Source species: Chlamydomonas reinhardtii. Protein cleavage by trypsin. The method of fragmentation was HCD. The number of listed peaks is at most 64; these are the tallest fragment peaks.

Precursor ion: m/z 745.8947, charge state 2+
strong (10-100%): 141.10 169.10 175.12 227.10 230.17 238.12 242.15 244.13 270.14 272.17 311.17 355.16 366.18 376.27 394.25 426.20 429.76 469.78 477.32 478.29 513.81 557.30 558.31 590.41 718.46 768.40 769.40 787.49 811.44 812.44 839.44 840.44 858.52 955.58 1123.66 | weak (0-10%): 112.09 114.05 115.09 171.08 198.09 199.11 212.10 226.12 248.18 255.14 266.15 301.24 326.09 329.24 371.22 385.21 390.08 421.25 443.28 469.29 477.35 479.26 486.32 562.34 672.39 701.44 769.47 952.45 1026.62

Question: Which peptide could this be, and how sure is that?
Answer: [Acetyl]-AGVPAPAS[Phospho]QLTK[TMT6plex]
Match probability: 0.99

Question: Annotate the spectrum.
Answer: y1 +K[TMT6plex] (376.27), y2 +T (477.32), y3 +L (590.41), y4 +Q (718.46), b1 +[Acetyl]-A (114.05), b2 +G (171.08), b3 +V (270.14), y4-NH3 (701.44), y5-H3PO4 (787.49), y6-H3PO4 (858.52), y6-H3PO4²⁺ (429.76), y7-H3PO4 (955.58), y7-H3PO4²⁺ (478.29), y8-H3PO4 (1026.62), y8-H3PO4²⁺ (513.81), y9-H3PO4 (1123.66), y9-H3PO4²⁺ (562.34), a3 (242.15), int PA-CO (141.10), int PA (169.10), int PAP (266.15), whole tag (230.17)

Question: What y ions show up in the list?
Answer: y1, y2, y3 and y4.

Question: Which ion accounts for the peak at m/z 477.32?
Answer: m/z 477.32 represents y2, namely the last 2 residues (TK), charge 1+.

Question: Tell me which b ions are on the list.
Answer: b1, b2 and b3.